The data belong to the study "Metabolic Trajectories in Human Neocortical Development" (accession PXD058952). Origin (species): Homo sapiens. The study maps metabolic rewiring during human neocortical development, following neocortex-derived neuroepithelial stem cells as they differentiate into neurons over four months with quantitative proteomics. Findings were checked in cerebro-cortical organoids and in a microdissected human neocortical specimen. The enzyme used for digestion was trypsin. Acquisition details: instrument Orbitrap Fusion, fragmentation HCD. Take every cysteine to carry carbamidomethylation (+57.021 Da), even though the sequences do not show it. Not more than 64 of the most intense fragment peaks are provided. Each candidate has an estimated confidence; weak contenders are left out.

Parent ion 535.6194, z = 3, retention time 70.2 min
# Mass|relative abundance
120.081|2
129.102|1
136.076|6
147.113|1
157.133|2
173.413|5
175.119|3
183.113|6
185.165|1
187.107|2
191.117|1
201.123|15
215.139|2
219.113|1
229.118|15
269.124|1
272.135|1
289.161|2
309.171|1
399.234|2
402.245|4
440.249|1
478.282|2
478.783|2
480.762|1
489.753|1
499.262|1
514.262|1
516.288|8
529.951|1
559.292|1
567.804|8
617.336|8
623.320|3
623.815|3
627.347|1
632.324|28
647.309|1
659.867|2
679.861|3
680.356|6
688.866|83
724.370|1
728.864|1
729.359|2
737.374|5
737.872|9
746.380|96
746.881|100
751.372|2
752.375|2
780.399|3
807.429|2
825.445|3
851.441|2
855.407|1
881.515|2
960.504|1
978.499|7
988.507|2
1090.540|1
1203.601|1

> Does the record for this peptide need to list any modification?
No.

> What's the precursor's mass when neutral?
The neutral mass is 1603.836 Da, from (m/z − 1.00728) × 3.

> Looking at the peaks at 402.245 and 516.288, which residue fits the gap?
A residue mass of 114.043, that of asparagine (N), matches the observed gap of 114.043.

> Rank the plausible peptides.
  LDIERPTYTNLNR: firm

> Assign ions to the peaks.
175.119 y1, 289.161 y2, 402.245 y3, 516.288 y4, 617.336 y5, 309.171 y5^2, 780.399 y6, 978.499 y8, 489.753 y8^2, 567.804 y9^2, 632.324 y10^2, 688.866 y11^2, 746.380 y12^2, 229.118 b2, 627.347 b5, 825.445 b7, 988.507 b8, 1203.601 b10, 272.135 y2-NH3, 499.262 y4-NH3, 559.292 y9-NH3^2, 623.320 y10-H2O^2, 623.815 y10-NH3^2, 679.861 y11-H2O^2, 680.356 y11-NH3^2, 737.374 y12-H2O^2, 737.872 y12-NH3^2, 807.429 b7-H2O, 201.123 a2, 399.234 internal-IER, 514.262 internal-DIER, 136.076 Y immonium, 746.881 y12^2 M+1

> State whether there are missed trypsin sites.
Missed cleavages: none.

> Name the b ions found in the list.
b2, b5, b7, b8 and b10.